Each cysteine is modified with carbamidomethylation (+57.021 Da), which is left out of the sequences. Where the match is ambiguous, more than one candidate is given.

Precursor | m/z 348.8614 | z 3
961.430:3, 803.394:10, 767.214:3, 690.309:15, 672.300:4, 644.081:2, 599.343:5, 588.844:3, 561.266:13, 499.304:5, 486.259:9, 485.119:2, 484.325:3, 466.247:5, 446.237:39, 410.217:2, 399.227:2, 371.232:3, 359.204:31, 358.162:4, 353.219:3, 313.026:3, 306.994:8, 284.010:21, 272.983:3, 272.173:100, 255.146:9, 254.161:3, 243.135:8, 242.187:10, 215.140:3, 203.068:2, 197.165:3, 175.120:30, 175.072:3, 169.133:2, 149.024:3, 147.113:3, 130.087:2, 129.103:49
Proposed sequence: IKLEDSSPR
ID confidence: 99%
Not ruled out: none found
Chemical formula: C44H77N13O16
Monoisotopic mass: 1043.5611 Da
Error: +1.2 ppm
Intensity explained: 72%
Species: Homo sapiens
Stretches of unproven order: none
Ion assignments:
961.430:3 <?>, 803.394:10 <y7>, 767.214:3 <?>, 690.309:15 <y6>, 672.300:4 <y6-H2O>, 644.081:2 <?>, 599.343:5 <b5>, 588.844:3 <?>, 561.266:13 <y5>, 499.304:5 <?>, 486.259:9 <KLED internal>, 485.119:2 <?>, 484.325:3 <?>, 466.247:5 <y8++>, 446.237:39 <y4>, 410.217:2 <?>, 399.227:2 <?>, 371.232:3 <KLE internal>, 359.204:31 <y3>, 358.162:4 <LED internal>, 353.219:3 <KLE-H2O internal>, 313.026:3 <?>, 306.994:8 <?>, 284.010:21 <?>, 272.983:3 <?>, 272.173:100 <y2>, 255.146:9 <y2-NH3>, 254.161:3 <y2-H2O>, 243.135:8 <LE internal>, 242.187:10 <b2>, 215.140:3 <LE-CO internal>, 203.068:2 <DS internal>, 197.165:3 <?>, 175.120:30 <y1>, 175.072:3 <SS internal>, 169.133:2 <b3-H2O++>, 149.024:3 <?>, 147.113:3 <?>, 130.087:2 <?>, 129.103:49 <?>

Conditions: Source species: Homo sapiens. Which fragmentation method? HCD.